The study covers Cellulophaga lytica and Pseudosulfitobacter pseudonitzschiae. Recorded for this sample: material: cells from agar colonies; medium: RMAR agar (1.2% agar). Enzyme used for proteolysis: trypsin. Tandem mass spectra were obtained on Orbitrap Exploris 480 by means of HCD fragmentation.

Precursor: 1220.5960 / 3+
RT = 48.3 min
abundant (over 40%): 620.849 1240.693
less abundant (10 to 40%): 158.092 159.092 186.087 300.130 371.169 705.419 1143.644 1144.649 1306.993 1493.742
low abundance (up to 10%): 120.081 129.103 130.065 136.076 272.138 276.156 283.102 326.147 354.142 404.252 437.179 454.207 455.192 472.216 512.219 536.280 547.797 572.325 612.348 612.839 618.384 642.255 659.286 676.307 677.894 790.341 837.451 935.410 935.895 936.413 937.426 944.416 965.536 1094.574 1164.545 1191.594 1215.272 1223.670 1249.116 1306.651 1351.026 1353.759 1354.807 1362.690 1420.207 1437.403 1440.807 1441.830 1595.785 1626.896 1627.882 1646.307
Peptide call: NANATGFFNNIDWSGNYFWSLPPNNISTIKEK (99%)
Mods: none | Molecular formula: C168H239N43O50 | Calculated monoisotopic mass: 3658.7481 Da | Mass error: +4.9 ppm | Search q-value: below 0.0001 | Protein match: Beta-galactosidase (Celly_0405, F0RIB4) | Residues: 436-467 | Species: Cellulophaga lytica
Peak annotations:
| m/z | ion |
|---|---|
| 120.081 | immonium F |
| 129.103 | y1-H2O |
| 136.076 | immonium Y |
| 158.092 | a2 |
| 159.092 | immonium W |
| 186.087 | b2 |
| 272.138 | a3 |
| 276.156 | y2 |
| 283.102 | b3-NH3 |
| 300.130 | b3 |
| 326.147 | internal PNN |
| 354.142 | b4-NH3 |
| 371.169 | b4 |
| 404.252 | y3 |
| 454.207 | b5-H2O |
| 455.192 | b5-NH3 |
| 472.216 | b5 |
| 572.325 | y10 2+ |
| 618.384 | y5 |
| 620.849 | y11 2+ |
| 659.286 | b7-NH3 |
| 676.307 | b7 |
| 705.419 | y6 |
| 937.426 | b9 |
| 1143.644 | y10 |
| 1144.649 | y10 iso1 |
| 1164.545 | b11 |
| 1223.670 | y11-NH3 |
| 1240.693 | y11 |
| 1440.807 | y13 |
| 1626.896 | y14 |